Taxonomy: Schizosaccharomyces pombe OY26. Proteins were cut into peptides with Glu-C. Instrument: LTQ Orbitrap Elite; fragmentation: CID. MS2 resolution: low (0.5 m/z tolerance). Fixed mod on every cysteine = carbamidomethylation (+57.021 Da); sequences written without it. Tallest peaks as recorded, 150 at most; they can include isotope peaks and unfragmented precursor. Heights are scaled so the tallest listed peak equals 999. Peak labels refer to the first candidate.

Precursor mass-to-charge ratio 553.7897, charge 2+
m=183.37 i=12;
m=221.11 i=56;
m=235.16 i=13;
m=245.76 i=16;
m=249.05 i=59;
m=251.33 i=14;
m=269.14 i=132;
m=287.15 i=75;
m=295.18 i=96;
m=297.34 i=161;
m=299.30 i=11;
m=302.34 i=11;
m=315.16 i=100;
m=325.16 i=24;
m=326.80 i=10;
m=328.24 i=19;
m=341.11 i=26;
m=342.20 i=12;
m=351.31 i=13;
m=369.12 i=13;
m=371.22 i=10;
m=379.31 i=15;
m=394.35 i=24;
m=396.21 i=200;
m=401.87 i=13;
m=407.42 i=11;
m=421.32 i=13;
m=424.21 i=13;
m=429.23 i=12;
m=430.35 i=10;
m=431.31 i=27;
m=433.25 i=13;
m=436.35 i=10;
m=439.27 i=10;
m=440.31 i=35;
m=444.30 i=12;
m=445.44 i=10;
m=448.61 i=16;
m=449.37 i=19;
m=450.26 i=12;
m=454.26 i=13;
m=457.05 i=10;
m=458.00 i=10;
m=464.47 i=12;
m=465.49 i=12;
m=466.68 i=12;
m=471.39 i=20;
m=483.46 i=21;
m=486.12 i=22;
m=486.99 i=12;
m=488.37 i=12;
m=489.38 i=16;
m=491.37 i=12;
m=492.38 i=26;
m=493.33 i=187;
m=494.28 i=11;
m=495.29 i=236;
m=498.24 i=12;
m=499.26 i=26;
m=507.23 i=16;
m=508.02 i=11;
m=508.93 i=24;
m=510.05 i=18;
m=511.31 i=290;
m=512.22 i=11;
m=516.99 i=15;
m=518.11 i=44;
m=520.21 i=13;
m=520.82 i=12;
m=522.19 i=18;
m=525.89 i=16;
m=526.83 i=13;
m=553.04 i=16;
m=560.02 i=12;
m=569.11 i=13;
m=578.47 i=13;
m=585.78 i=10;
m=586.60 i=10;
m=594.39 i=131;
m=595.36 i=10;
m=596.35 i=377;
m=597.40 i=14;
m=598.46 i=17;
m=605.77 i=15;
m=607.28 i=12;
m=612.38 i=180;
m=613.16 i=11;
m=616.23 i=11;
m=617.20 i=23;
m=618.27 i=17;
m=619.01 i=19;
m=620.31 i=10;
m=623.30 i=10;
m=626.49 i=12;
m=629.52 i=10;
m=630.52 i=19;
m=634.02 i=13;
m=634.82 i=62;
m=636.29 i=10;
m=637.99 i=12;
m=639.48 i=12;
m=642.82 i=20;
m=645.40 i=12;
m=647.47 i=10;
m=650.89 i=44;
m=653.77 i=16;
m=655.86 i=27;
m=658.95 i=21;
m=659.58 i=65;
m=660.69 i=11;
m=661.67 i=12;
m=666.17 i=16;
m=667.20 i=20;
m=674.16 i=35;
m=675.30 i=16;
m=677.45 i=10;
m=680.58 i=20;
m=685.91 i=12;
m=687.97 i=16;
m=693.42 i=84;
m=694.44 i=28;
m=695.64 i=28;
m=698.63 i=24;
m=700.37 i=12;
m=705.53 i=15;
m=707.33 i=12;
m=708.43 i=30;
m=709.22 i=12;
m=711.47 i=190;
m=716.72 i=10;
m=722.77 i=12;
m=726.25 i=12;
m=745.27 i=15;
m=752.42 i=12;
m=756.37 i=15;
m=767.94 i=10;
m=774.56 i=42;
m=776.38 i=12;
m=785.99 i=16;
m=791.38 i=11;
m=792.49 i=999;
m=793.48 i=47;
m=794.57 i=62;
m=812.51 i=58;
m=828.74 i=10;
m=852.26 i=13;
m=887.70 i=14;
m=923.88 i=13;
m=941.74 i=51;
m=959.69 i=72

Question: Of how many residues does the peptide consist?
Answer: A total of 11 residues.

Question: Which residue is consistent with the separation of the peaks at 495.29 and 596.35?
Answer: The spacing of 101.06 matches threonine (T), whose residue mass is 101.05.

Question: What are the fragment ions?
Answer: 295.18 is y2 +FE; 396.21 is y3 +T; 495.29 is y4 +V; 596.35 is y5 +T; 792.49 is y7 +PV; 315.16 is b4; 511.31 is b6 +PV; 612.38 is b7 +T; 711.47 is b8 +V; 812.51 is b9 +T; 959.69 is b10 +F; 297.34 is b4-H2O; 394.35 is b5-H2O; 493.33 is b6-H2O; 594.39 is b7-H2O; 693.42 is b8-H2O; 794.57 is b9-H2O; 287.15 is a4; 494.28 is b6-H2O 13C; 512.22 is b6 13C; 595.36 is b7-H2O 13C; 597.40 is y5 13C; 694.44 is b8-H2O 13C; 793.48 is y7 13C

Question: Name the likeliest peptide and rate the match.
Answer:
* GGSIPVTVTFE, probability 0.99

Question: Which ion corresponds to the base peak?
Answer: The signal at m/z 792.49 is annotated y7: the last 7 residues (PVTVTFE), charge 1+.